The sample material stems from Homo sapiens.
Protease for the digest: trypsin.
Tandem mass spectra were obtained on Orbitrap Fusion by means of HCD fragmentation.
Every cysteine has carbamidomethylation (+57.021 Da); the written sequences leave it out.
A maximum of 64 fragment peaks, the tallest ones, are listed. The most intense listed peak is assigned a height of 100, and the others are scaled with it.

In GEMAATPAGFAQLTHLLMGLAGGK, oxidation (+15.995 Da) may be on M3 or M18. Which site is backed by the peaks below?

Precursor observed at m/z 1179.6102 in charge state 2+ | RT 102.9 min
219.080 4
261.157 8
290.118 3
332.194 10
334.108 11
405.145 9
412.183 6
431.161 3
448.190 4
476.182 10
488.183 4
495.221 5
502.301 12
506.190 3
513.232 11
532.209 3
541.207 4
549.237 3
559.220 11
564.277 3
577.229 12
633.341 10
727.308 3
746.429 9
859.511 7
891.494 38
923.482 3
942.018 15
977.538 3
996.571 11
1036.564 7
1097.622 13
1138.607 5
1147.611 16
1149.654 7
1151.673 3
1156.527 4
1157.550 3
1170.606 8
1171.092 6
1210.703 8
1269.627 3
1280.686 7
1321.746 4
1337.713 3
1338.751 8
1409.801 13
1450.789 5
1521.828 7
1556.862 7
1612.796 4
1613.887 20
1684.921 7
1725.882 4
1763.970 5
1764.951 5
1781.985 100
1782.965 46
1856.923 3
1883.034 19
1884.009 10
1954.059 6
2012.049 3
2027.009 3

The modified site is M3, giving GEM[Oxidation]AATPAGFAQLTHLLMGLAGGK. A fit to y18++ at 891.494, y16 at 1613.887 and y18 at 1781.985 is obtained with M3 and not with M18.

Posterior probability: 0.99
Assigned peaks:
219.080,internal M[Oxidation]A
261.157,y3
290.118,internal M[Oxidation]AA
332.194,y4
334.108,b3
405.145,b4
412.183,b5-CH4SO
448.190,a5
476.182,b5
502.301,y6
513.232,b6-CH4SO
549.237,a6
559.220,b6-H2O
577.229,b6
633.341,y7
727.308,b8-H2O
746.429,y8
859.511,y9
891.494,y18++
942.018,y19++
977.538,y20++
996.571,y10
1097.622,y11
1147.611,prec-CH4SO++
1170.606,prec-H2O++
1171.092,prec-NH3++
1210.703,y12
1321.746,y13-NH3
1338.751,y13
1409.801,y14
1556.862,y15
1612.796,b16
1613.887,y16
1684.921,y17
1725.882,b17
1763.970,y18-H2O
1764.951,y18-NH3
1781.985,y18
1856.923,b18
1883.034,y19
1954.059,y20
2027.009,b20